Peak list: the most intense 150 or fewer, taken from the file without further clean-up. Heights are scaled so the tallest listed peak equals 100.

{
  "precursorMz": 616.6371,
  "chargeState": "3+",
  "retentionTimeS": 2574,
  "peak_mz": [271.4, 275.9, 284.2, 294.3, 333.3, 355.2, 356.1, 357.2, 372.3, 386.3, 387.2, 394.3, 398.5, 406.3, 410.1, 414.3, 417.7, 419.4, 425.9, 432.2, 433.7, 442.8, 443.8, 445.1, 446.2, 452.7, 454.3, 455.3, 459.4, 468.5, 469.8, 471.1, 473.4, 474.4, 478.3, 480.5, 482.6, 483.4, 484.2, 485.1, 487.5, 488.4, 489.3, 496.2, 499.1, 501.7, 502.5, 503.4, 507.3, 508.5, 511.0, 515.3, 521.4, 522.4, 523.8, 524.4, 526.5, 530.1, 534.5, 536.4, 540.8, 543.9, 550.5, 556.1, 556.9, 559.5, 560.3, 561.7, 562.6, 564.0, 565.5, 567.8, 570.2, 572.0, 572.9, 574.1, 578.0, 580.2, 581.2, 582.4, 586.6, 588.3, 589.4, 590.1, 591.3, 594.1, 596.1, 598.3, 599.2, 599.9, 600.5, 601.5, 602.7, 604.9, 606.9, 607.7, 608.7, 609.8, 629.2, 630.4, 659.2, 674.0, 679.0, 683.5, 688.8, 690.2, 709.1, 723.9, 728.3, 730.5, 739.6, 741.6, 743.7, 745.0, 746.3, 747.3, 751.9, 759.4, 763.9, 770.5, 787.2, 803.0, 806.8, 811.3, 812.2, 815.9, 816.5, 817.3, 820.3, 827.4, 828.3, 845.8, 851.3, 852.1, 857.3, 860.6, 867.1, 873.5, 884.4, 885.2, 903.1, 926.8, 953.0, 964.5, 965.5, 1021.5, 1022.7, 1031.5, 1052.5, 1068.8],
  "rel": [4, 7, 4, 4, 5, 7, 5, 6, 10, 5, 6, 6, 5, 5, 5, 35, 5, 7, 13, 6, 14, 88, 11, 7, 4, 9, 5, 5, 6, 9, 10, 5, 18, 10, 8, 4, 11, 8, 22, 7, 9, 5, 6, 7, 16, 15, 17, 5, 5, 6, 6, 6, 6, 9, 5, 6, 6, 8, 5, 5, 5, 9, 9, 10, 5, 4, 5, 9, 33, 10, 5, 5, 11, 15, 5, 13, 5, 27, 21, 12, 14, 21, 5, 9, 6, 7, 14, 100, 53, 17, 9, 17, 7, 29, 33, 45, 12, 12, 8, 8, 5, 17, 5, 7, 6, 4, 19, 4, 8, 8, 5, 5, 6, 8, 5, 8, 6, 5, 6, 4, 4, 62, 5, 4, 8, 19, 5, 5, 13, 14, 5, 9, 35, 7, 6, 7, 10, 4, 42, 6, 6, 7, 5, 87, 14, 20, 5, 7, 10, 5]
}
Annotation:
m/z 414.3: y8 2+ or y4-NH3
m/z 442.8: y9 2+
m/z 502.5: y5 or b10-H2O 2+
m/z 601.5: y6
m/z 629.2: b6
m/z 674.0: b13 2+
m/z 730.5: y7
m/z 803.0: y15 2+
m/z 815.9: b16 2+
m/z 827.4: y8
m/z 828.3: y8 13C
m/z 851.3: b8
m/z 852.1: b8 13C
m/z 884.4: y9
m/z 885.2: y9 13C
m/z 964.5: b9
m/z 965.5: b9 13C
m/z 1021.5: b10
m/z 1022.7: b10 13C
Sequence: GSVTFHC[Trioxidation]ALGPEVANVAK 85%
PTMs: trioxidation on C7
Chemical formula: C79H126N22O27S
Precursor error: +0.6 ppm
Explained intensity: 28%
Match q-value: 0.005
Source protein: Polymeric immunoglobulin receptor (PIGR, P01833)
Position in protein: 251-268
Protein's organism: Homo sapiens
Measured neutral mass: 1846.889 Da
Residues the ladder does not order: G1-V3, T4-H6, C7-A8, A14-V16, A17-K18

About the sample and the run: The specimen is from Homo sapiens. Recorded for this sample: run type: fraction series; strain: OECM-1 and SCC4 cell lysate (mixed); material: antigens immunoprecipitated with salivary IgA; treatment: pull-down with pooled salivary IgA (peptide M beads); extract: SDS-PAGE in-gel tryptic digest; fraction: gel slice 04. Cleaved with trypsin. Precursors were fragmented using CID; instrument: LTQ Orbitrap XL. The fragment scans are low resolution (about ±0.5 m/z).